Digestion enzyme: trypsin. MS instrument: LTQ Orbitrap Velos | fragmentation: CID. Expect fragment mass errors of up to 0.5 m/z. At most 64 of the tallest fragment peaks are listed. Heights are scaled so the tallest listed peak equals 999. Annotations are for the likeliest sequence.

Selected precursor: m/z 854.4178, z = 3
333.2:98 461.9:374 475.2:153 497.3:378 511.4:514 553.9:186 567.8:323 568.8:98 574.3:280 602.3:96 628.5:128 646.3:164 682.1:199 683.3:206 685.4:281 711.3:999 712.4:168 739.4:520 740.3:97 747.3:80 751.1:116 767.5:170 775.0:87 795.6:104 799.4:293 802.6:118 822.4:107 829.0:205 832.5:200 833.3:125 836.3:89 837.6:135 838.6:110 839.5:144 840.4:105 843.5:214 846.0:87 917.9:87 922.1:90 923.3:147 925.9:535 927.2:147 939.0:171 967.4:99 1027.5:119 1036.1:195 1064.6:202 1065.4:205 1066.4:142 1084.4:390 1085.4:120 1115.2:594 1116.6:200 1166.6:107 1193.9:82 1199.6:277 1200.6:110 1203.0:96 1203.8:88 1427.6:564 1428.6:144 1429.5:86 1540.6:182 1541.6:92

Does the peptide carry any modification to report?
Yes, namely a TMT 6/10/11-plex tag on the N-terminus, N-ethylmaleimide on C9 and N-ethylmaleimide on C12.

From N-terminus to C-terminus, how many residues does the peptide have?
It contains 20 residues.

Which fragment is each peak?
y3 +GTR at 333.2; y6 +PVV at 628.5; y7 +G at 685.4; y8 +N at 799.4; y9 +C(nem) at 1027.5; y10 +G at 1084.4; y11 +D at 1199.6; y12 +C(nem) at 1427.6; y13 +I at 1540.6; y16++ +PNV at 925.9; b2 +(tmt)-NM at 475.2; b3 +V at 574.3; b4 +H at 711.3; b6++ +PN at 461.9; b7++ +V at 511.4; b8++ +I at 567.8; b9++ +C(nem) at 682.1; b10++ +D at 739.4; b13++ +GC(nem)N at 939.0; b14++ +G at 967.4; b16++ +PV at 1065.4; b17++ +V at 1115.2; b19++ +GT at 1193.9; b8-H2O at 1116.6; a4 at 683.3; b4 13C at 712.4; y10 13C at 1085.4; y11 13C at 1200.6; y12 13C at 1428.6; y13 13C at 1541.6

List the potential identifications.
1. (tmt)-NMVHPNVIC(nem)DGC(nem)NGPVVGTR (very high)

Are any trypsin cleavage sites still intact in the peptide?
No missed sites.